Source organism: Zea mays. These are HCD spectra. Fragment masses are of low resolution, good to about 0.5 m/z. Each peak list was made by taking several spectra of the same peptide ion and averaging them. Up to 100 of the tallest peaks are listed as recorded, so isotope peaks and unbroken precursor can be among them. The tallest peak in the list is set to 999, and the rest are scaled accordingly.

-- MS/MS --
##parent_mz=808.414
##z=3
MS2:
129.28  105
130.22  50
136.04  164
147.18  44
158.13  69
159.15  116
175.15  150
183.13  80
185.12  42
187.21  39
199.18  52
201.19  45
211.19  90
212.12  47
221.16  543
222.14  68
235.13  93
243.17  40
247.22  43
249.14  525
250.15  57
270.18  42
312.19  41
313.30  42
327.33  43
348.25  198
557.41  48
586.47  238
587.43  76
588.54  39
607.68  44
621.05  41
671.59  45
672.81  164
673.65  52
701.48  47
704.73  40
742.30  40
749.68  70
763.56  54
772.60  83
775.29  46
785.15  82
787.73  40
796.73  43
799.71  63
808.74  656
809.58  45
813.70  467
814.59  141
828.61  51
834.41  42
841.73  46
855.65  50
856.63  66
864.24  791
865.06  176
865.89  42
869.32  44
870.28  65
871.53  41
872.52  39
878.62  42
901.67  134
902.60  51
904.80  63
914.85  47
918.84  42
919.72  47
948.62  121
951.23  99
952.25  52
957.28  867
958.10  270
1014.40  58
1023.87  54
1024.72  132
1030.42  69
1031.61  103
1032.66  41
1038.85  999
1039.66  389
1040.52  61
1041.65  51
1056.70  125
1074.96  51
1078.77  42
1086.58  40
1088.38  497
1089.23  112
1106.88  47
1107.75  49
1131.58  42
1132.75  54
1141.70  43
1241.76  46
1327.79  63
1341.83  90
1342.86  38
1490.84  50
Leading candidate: TFVYWTGARPNVC(cam)VADVNVVR - firm
PTMs: carbamidomethylation on C13; Formula: C109H167N31O30S; Calculated mass: 2422.2216 Da; Explained intensity: 53%; Bonds covered: 15 of 20; Order taken from the database: T1-F2, P10-V12, V17-N18
Annotated peaks: 136.04: immonium Y, 158.13: y1-NH3, 159.15: immonium W, 175.15: y1, 187.21: y3++, 221.16: a2, 249.14: b2, 348.25: b3, 586.47: y5, 587.43: y5 isotope, 671.59: y12++, 701.48: y6, 749.68: y13++, 772.60: y7, 785.15: y14++, 813.70: y15++, 864.24: y16++, 871.53: y8, 957.28: y17++, 1031.61: y9, 1032.66: y9 isotope, 1038.85: y18++, 1088.38: y19++, 1341.83: y12, 1342.86: y12 isotope